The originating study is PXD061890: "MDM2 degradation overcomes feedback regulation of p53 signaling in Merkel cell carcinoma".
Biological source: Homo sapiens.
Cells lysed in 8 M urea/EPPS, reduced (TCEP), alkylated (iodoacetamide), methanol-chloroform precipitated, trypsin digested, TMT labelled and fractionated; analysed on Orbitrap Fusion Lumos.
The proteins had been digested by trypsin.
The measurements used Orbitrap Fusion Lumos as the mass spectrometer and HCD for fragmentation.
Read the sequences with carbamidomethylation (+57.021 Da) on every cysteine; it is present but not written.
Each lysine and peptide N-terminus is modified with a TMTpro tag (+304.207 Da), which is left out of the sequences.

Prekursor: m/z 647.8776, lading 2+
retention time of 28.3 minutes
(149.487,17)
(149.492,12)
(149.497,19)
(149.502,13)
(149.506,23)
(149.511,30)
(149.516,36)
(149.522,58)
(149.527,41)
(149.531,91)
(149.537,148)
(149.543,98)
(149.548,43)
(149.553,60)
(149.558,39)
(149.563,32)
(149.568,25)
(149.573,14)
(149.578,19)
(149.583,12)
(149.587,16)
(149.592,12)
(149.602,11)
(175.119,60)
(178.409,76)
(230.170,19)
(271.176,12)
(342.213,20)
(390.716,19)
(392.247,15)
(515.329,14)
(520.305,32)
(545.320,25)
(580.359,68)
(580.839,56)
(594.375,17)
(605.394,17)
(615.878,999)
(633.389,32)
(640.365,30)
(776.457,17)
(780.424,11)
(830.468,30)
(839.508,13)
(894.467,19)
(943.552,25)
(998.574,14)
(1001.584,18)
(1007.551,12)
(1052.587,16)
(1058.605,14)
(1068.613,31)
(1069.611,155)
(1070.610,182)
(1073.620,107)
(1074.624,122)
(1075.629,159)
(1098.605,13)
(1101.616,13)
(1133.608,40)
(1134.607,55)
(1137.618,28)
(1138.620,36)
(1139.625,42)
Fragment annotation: y1 +R 175.119, y4 +NLI 515.329, b1 +S 392.247, b2 +Q 520.305, b3 +L 633.389, b4 +M[Oxidation] 780.424, b5 +N 894.467, b6 +L 1007.551, y2-NH3 271.176, y7-CH4SO 839.508, b5-CH4SO 830.468, b6-CH4SO 943.552, a3 605.394, parent-CH4SO(2+) 615.878
Sequences that fit:
1. SQLM[Oxidation]NLIR - 90%
Mass error: +0.5 ppm
Backbone bonds with an ion: 7 of 7
From protein: Immediate early response 3-interacting protein 1 (IER3IP1, Q9Y5U9)
Protein positions: 50-57
Taxon: Homo sapiens
Measured neutral mass: 1293.741 Da